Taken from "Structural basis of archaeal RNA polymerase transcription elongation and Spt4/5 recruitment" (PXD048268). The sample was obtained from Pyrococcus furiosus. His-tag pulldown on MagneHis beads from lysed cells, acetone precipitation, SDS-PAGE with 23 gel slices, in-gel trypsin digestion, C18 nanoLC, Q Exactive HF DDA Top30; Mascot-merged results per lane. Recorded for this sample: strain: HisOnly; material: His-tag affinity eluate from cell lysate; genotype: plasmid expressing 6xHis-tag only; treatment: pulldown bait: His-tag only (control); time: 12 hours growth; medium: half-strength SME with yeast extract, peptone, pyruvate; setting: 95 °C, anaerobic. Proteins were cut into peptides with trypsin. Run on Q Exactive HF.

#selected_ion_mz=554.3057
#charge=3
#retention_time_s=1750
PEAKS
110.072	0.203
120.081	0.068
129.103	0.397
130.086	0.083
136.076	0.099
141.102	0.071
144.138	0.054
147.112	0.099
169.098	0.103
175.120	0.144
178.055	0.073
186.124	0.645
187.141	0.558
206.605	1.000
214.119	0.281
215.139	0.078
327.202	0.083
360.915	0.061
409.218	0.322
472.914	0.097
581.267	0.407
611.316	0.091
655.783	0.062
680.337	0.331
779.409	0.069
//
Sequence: NVIIKENAVVGDYAR (confidence 99%)
Mods: none | Formula: C73H121N21O23 | Explained intensity: 45% | Species: Pyrococcus furiosus | Neutral mass: 1659.895 Da | Residues the ladder does not order: N1-V2, K5-A8, G11-D12, Y13-A14
What each peak is: 136.076 (Y immonium) | 175.120 (y1) | 186.124 (a2) | 214.119 (b2) | 327.202 (b3) | 409.218 (y3) | 581.267 (y5) | 611.316 (y11²⁺) | 680.337 (y6) | 779.409 (y7)